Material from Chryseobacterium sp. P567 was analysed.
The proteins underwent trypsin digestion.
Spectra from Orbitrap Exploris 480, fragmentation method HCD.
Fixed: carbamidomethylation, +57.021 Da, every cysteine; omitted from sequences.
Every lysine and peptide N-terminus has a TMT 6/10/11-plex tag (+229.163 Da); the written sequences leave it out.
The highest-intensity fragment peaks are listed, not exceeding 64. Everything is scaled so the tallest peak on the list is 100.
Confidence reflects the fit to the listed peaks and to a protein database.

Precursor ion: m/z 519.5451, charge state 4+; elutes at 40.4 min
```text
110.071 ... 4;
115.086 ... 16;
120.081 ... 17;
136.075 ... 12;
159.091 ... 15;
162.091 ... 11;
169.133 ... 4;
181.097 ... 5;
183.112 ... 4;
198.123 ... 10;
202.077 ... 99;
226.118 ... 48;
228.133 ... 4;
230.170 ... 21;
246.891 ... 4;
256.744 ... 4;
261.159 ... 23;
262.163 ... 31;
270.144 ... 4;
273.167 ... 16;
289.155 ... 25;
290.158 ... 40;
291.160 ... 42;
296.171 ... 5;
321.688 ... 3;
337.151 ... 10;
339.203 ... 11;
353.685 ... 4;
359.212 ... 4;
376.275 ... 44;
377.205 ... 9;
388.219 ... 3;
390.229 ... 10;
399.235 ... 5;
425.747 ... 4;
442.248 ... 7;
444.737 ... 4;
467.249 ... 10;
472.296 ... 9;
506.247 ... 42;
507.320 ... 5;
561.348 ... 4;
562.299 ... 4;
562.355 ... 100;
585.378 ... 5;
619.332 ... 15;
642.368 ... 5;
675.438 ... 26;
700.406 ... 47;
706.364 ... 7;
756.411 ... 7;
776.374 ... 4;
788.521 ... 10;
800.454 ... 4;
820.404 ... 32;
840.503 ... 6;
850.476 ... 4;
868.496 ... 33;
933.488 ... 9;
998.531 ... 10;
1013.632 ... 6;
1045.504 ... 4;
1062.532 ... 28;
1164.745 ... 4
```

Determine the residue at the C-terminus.
The residue is lysine (K).

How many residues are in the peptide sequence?
Number of residues: 13.

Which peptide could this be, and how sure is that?
M(+15.99)ELSNIEPQIIWK (99%)

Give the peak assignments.
mz,ion
376.275,y1
562.355,y2
675.438,y3
788.521,y4
1013.632,y6
507.320,y6(2+)
377.205,b1
506.247,b2
619.332,b3
706.364,b4
820.404,b5
933.488,b6
1062.532,b7
273.167,y2-17(2+)
442.248,b2-64
642.368,b4-64
756.411,b5-64
998.531,b7-64
1045.504,b7-17
339.203,int. PQI
159.091,immonium W
230.170,whole tag

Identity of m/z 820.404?
Ion: b5. m/z: 820.404. Corresponds to the first 5 residues (MELSN), charge 1+.

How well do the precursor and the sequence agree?
The computed m/z is 519.5457; the error is therefore -1.2 ppm.